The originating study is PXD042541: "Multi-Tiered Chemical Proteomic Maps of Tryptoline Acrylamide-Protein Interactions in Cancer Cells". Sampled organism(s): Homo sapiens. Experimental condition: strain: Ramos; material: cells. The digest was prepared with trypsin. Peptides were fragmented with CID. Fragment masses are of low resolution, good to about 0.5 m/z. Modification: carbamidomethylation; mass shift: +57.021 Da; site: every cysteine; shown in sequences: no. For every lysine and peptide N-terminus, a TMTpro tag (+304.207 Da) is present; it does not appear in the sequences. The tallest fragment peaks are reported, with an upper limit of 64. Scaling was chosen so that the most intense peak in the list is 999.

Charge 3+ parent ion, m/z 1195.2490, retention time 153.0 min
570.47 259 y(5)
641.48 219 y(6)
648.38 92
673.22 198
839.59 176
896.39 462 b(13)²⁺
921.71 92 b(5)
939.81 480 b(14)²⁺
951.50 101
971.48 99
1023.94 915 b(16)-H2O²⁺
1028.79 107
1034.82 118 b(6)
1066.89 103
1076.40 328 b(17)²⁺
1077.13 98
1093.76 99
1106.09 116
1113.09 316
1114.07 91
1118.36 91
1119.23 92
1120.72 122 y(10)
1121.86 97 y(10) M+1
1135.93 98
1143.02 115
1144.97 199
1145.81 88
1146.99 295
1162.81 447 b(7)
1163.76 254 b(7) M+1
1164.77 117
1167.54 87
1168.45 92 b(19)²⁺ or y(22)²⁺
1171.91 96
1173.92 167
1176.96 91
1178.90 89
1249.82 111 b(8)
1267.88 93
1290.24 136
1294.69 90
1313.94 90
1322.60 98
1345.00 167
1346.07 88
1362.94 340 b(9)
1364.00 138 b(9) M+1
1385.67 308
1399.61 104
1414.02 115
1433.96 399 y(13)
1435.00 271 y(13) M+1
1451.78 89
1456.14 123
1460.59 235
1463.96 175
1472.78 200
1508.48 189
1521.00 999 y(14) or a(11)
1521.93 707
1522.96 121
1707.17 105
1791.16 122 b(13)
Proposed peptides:
* ITEWSLQSLGEELSSVSPSENSDYAPNPSR	0.90
Modifications: only the fixed ones
Molecular formula: C148[13C]7H240N38[15N]2O57
Calculated monoisotopic mass: 3582.7287 Da
Precursor error: -1.0 ppm
Source protein: Coiled-coil domain-containing protein 18 (CCDC18, Q5T9S5)
Protein positions: 31-60
Stretches of unproven order: I1-S5, G10-L13, S15-S17, P18-E20, N21-Y24, P26-R30